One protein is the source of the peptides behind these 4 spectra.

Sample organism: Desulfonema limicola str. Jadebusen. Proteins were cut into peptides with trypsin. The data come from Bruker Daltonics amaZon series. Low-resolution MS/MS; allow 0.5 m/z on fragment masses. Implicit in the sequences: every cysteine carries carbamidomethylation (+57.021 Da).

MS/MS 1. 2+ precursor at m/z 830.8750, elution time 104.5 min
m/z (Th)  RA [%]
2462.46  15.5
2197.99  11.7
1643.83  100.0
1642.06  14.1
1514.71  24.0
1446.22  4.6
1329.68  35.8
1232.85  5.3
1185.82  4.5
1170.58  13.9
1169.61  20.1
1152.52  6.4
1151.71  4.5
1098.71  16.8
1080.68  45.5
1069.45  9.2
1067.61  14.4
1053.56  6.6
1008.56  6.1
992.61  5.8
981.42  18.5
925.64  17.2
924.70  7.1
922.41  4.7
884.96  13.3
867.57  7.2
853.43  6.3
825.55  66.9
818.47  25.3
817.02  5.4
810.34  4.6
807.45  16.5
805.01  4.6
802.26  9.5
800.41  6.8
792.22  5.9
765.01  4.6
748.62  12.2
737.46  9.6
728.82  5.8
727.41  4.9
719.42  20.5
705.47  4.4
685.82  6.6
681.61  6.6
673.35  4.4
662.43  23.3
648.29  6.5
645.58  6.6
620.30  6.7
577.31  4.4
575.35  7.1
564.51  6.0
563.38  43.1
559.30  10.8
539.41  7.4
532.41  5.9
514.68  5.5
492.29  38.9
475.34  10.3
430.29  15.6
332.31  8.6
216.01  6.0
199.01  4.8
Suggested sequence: NTDVFCVYVACGQK
Probability correct: 98%
Assignments:
332.31: y(3)
430.29: b(4)
475.34: y(4)-NH3
492.29: y(4)
559.30: b(5)-H2O
563.38: y(5)
564.51: y(5) 13C
577.31: b(5)
662.43: y(6)
719.42: b(6)-H2O
737.46: b(6)
765.01: y(13)-H2O++
807.45: y(7)-H2O
818.47: b(7)-H2O
825.55: y(7)
924.70: y(8)
981.42: b(8)-H2O
1067.61: y(9)-NH3
1080.68: b(9)-H2O
1098.71: b(9)
1151.71: b(10)-H2O
1152.52: b(10)-NH3
1169.61: b(10)
1170.58: b(10) 13C
1329.68: b(11)
1514.71: b(13)

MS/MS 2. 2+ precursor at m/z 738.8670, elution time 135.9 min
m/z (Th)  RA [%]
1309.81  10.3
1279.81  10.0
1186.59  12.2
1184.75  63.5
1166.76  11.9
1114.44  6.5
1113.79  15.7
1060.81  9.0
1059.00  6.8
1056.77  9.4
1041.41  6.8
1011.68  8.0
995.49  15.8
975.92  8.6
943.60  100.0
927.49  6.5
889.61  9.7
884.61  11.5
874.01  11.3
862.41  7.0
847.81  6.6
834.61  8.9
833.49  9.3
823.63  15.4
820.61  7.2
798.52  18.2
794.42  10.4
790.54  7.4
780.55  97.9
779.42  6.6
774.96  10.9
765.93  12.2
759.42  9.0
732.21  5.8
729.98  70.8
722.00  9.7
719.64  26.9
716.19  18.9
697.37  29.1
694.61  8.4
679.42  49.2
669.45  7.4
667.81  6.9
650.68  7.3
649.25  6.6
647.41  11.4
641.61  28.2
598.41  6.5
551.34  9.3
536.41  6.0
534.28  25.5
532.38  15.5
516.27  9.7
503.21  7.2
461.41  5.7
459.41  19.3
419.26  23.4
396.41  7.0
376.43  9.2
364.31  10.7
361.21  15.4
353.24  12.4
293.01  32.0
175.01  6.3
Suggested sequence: YEAGLYTFLEDR
Probability correct: 99%
Assignments:
175.01: y(1)
293.01: b(2)
364.31: b(3)
419.26: y(3)
516.27: b(5)-H2O
532.38: y(4)
534.28: b(5)
669.45: a(6)
679.42: y(5)
697.37: b(6)
729.98: p-H2O++
780.55: y(6)
798.52: b(7)
927.49: b(8)-H2O
943.60: y(7)
1056.77: y(8)
1113.79: y(9)
1166.76: y(10)-H2O
1184.75: y(10)

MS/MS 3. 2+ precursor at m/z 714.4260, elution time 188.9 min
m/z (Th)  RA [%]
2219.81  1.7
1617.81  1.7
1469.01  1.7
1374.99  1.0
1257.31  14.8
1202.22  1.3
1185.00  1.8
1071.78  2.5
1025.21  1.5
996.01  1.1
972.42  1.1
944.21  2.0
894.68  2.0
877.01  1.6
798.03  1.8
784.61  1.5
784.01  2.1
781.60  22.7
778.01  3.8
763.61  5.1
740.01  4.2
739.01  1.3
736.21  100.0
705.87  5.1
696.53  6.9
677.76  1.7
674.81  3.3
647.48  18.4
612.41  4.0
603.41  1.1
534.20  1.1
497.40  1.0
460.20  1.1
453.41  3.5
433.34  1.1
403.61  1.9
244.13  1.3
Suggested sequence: GFLDTLPLDVLPK
Probability correct: 99%
Assignments:
433.34: b(4)
612.41: y(11)++
647.48: b(6)
763.61: y(7)-H2O
781.60: y(7)
1071.78: b(10)

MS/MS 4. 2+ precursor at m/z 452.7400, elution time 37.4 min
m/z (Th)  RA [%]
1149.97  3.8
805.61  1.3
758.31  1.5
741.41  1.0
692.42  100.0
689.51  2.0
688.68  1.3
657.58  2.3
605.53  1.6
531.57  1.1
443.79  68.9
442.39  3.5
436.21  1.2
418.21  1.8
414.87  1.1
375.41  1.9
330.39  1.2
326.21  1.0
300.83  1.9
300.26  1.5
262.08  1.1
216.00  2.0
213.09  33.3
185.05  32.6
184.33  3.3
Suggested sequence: VISDDIDK
Probability correct: 99%
Assignments:
185.05: a(2)
213.09: b(2)
443.79: p-H2O++
692.42: y(6)

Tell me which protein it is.
ATP synthase subunit alpha (atpA, A0A975GEX2).

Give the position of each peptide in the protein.
NTDVFCVYVACGQK (188-201), GFLDTLPLDVLPK (443-455), YEAGLYTFLEDR (456-467), VISDDIDK (480-487).

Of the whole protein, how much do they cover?
Coverage = 47/505 residues = 9%.